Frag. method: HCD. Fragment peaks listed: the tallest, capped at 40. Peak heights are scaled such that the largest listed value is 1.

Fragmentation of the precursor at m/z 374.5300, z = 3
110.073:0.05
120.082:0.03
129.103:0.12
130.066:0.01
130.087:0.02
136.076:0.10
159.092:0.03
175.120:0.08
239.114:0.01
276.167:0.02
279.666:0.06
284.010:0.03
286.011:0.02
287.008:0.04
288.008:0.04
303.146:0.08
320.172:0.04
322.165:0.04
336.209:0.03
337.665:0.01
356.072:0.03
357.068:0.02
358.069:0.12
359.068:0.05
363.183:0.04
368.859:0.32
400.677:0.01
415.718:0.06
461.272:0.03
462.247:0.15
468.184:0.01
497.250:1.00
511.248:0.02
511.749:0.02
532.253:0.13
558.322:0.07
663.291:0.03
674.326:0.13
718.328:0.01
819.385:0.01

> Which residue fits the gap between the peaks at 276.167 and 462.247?
The distance between the peaks is 186.080, which fits the residue mass of tryptophan (W), 186.079.

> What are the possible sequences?
KYRPDWTR [fairly high]

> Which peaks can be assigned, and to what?
immonium Y at 136.08; immonium W at 159.09; y1 at 175.12; y2 at 276.17; int. YR at 320.17; b5-17^2 at 322.17; y5^2 at 337.67; parent-17^3 at 368.86; y6^2 at 415.72; y3 at 462.25; y7^2 at 497.25; int. YRPD at 532.25; y5 at 674.33

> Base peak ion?
The peak at m/z 497.250 is y7^2: the last 7 residues (YRPDWTR), charge 2+.

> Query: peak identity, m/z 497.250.
m/z 497.250 is identified as y7^2, representing the last 7 residues (YRPDWTR), charge 2+.

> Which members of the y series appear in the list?
y1, y2, y3, y5, y6 and y7.

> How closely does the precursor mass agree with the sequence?
The calculated m/z equals 374.5332; accordingly, the error equals -8.5 ppm.